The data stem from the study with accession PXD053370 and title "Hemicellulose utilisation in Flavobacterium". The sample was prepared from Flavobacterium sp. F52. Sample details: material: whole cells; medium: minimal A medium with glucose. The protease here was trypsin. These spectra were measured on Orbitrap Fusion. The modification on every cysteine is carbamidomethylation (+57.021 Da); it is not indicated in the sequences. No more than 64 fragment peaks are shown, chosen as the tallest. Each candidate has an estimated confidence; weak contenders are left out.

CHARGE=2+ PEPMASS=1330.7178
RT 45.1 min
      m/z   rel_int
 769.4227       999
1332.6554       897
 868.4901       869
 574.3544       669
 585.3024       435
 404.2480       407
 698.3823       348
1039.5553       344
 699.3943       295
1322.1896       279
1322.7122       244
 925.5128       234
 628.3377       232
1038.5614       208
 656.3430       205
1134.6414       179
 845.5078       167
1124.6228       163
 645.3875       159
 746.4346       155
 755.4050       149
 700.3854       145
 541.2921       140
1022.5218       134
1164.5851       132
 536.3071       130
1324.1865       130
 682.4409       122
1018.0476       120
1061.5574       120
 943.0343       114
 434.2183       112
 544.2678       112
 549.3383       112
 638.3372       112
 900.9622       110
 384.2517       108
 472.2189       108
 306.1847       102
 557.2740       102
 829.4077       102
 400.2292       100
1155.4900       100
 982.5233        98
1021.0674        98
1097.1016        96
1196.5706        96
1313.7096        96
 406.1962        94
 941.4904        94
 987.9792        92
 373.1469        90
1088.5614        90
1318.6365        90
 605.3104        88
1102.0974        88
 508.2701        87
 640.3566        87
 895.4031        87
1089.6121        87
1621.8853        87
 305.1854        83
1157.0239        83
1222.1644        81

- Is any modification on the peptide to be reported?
  Modifications to report: none.

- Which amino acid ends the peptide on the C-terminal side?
  It is lysine (K).

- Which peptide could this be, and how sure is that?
  1) IGEWVLAVGNPYNLTSTVTAGIVSAK | 0.99

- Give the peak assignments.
  305.1854	y3
373.1469	int. GEW
404.2480	y4
472.2189	int. GEWV
574.3544	y6
585.3024	b5
645.3875	y7
698.3823	b6
746.4346	y8
769.4227	b7
845.5078	y9
868.4901	b8
925.5128	b9
1022.5218	b10-NH3
1038.5614	y21 2+
1039.5553	b10
1134.6414	y12
1322.1896	precursor-NH3 2+
1621.8853	y16

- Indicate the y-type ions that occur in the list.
  y3, y4, y6, y7, y8, y9, y12, y16 and y21.

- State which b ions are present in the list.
  b5, b6, b7, b8, b9 and b10.